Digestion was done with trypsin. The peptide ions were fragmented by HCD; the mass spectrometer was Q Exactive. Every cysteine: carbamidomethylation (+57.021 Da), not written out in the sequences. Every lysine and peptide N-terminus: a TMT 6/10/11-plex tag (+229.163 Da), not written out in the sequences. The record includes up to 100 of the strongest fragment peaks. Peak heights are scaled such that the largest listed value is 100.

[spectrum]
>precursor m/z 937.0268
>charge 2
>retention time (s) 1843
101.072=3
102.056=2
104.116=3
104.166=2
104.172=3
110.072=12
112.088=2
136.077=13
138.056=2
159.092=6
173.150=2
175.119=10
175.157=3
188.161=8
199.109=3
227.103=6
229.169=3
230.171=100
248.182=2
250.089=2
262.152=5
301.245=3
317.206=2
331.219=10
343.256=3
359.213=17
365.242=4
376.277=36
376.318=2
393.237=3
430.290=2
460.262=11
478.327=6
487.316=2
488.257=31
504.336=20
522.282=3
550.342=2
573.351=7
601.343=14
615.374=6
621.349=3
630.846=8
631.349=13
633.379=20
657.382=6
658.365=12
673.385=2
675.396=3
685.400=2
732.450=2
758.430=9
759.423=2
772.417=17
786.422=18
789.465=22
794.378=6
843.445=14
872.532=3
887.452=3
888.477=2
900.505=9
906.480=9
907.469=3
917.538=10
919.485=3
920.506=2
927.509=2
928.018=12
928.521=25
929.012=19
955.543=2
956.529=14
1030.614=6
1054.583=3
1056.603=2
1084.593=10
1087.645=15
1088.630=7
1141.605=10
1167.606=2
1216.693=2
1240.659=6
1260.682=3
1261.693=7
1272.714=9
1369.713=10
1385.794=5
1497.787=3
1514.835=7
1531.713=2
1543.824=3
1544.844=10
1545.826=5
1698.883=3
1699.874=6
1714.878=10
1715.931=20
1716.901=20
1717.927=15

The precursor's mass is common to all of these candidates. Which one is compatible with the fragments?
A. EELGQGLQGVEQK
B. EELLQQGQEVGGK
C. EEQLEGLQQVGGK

EELGQGLQGVEQK, candidate A. Matched ions (b and y): 23 for A, 8 for B and 6 for C.

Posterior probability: 99%
Interpreted peaks:
ion	m/z
y1	376.277
y2	504.336
y3	633.379
y4	732.450
y5	789.465
y6	917.538
y7	1030.614
y8	1087.645
y10	1272.714
y11	1385.794
y12	1514.835
b1	359.213
b2	488.257
b3	601.343
b4	658.365
b5	786.422
b6	843.445
b7	956.529
b8	1084.593
b9	1141.605
b10	1240.659
b11	1369.713
b12	1497.787
y2-NH3	487.316
y3-H2O	615.374
y6-NH3	900.505
a1	331.219
a2	460.262
a3	573.351
a5	758.430
precursor-H2O^2	928.018
precursor-NH3^2	928.521
immonium Q	101.072
immonium E	102.056
whole tag	230.171